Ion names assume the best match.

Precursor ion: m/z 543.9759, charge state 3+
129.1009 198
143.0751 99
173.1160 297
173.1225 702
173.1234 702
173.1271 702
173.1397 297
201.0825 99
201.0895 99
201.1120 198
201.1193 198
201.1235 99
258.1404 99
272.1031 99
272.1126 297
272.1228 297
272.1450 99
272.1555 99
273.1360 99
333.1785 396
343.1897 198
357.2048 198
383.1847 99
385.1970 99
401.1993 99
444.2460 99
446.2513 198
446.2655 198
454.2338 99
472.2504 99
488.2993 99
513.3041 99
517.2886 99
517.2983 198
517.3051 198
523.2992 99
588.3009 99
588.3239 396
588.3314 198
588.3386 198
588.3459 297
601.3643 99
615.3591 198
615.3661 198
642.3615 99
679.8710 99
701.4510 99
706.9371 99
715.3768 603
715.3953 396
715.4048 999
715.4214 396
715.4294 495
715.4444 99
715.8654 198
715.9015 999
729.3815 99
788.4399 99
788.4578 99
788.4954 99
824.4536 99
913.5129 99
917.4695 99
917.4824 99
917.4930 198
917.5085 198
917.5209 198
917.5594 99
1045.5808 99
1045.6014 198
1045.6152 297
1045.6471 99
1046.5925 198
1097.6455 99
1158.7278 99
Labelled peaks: 333.1785 is y3, 446.2655 is y4, 517.2983 is y5, 588.3386 is y6, 788.4578 is y8, 917.4930 is y9, 1045.5808 is y10, 523.2992 is y10^2+, 615.3591 is y12^2+, 679.8710 is y13^2+, 715.3953 is y14^2+, 201.1235 is b2, 272.1555 is b3, 401.1993 is b4, 129.1009 is y1-18, 258.1404 is y2-18, 454.2338 is b5-18, 824.4536 is b8-18, 173.1271 is a2, 272.1228 is int AEA
Peptide call: TVAEAIKESIAAIGEK (99%)
Mods: none
Theoretical neutral mass: 1628.8985 Da
Explained intensity: 25%
Cleavages seen: 10 of 15
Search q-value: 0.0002
Neutral mass: 1628.906 Da
Residues whose order the peaks leave open: T1-V2, A5-I6, S9-I10, G14-K16

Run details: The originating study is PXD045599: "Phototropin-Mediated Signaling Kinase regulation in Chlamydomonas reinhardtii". Sample source (organism): Chlamydomonas reinhardtii. The digest was prepared with trypsin. Spectra were acquired on TripleTOF 5600.